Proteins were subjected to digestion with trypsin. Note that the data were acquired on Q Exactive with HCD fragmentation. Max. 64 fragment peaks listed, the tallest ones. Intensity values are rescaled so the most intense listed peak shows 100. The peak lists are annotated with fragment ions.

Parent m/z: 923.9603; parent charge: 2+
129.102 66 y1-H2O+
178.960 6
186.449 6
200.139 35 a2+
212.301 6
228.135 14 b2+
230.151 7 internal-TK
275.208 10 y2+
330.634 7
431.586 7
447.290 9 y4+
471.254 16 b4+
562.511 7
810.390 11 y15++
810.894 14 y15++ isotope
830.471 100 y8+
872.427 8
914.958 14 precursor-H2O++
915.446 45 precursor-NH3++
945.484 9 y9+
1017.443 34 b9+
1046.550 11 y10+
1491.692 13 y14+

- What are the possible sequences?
  NLKDNTDTDPSAQATKK (99%)

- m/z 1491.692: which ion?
  m/z 1491.692 is due to y14+, that is, the last 14 residues (DNTDTDPSAQATKK), charge 1+.

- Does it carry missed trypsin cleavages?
  2 (after K3 and K16).

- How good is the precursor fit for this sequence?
  The calculated m/z equals 923.9607; accordingly, the error equals -0.4 ppm.

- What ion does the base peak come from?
  Ion y8+ is the peak at m/z 830.471: the last 8 residues (PSAQATKK), charge 1+.